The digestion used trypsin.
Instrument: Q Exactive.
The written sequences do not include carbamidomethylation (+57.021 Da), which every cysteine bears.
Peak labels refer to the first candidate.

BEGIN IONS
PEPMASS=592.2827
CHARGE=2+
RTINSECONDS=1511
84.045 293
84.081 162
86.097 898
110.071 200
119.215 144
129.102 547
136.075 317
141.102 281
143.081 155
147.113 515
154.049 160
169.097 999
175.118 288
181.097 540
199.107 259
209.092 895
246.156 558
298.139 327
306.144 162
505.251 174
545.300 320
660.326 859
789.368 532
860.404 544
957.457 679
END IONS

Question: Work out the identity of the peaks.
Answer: 84.05 (E-H2O immonium), 141.10 (int. PA-CO), 169.10 (int. PA), 175.12 (y_1), 199.11 (a_2), 209.09 (b_2-H2O), 246.16 (y_2), 298.14 (int. PAE), 306.14 (b_3-H2O), 545.30 (y_5), 660.33 (y_6), 789.37 (y_7), 860.40 (y_8), 957.46 (y_9)

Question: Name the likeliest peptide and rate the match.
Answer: EPPAEDAVEAR
Reliability: 99%

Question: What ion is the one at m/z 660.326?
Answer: The peak at m/z 660.326 belongs to y_6, i.e. the last 6 residues (DAVEAR), charge 1+.

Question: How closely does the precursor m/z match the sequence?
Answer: -0.7 ppm, based on a calculated m/z of 592.2831.

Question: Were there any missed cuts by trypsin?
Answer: There are none.

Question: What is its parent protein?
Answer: Uncharacterized protein (PANT1444_LOCUS14347, A0A7S0HNP2), residues 138 to 148.